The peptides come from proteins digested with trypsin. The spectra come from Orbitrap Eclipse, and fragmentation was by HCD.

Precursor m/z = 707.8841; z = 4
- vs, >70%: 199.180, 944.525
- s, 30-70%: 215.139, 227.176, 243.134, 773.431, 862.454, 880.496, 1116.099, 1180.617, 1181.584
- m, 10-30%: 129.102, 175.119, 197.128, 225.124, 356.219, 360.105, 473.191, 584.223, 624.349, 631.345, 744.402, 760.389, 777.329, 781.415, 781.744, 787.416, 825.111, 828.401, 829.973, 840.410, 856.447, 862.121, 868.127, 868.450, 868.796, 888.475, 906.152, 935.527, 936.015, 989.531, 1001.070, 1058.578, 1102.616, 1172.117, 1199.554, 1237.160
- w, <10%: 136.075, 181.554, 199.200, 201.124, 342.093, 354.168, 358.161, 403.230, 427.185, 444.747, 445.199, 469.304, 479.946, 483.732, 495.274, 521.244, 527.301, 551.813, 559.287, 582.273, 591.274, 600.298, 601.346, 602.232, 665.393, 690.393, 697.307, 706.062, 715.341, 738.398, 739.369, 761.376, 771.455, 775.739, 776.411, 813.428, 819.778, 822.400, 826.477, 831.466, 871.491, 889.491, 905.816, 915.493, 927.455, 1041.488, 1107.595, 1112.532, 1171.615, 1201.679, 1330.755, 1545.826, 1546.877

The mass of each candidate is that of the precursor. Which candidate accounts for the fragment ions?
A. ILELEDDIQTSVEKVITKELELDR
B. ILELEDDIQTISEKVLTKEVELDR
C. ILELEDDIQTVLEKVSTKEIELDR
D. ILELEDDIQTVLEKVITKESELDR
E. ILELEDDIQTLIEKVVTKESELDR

The answer is B, ILELEDDIQTISEKVLTKEVELDR.

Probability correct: 99%
Explained peaks: 175.119 [y1 +R], 403.230 [y3 +LD], 631.345 [y5 +VE], 760.389 [y6 +E], 888.475 [y7 +K], 444.747 [y7^2], 989.531 [y8 +T], 495.274 [y8^2], 1102.616 [y9 +L], 551.813 [y9^2], 1201.679 [y10 +V], 601.346 [y10^2], 665.393 [y11^2 +K], 773.431 [y13^2 +SE], 829.973 [y14^2 +I], 880.496 [y15^2 +T], 944.525 [y16^2 +Q], 1001.070 [y17^2 +I], 1058.578 [y18^2 +D], 706.062 [y18^3], 1116.099 [y19^2 +D], 744.402 [y19^3], 1180.617 [y20^2 +E], 787.416 [y20^3], 1237.160 [y21^2 +L], 825.111 [y21^3], 868.127 [y22^3 +E], 905.816 [y23^3 +L], 227.176 [b2 +IL], 356.219 [b3 +E], 469.304 [b4 +L], 828.401 [b7 +EDD], 690.393 [b18^3], 871.491 [y15-H2O^2], 935.527 [y16-H2O^2], 936.015 [y16-NH3^2], 1107.595 [y19-NH3^2], 1171.615 [y20-H2O^2], 1172.117 [y20-NH3^2], 199.180 [a2], 197.128 [TI-H2O internal], 201.124 [IS internal], 215.139 [TI internal], 225.124 [LE-H2O internal], 243.134 [LE internal], 342.093 [EDD-H2O internal], 358.161 [LED internal], 360.105 [EDD internal], 473.191 [LEDD internal], 906.152 [y23^3 iso1]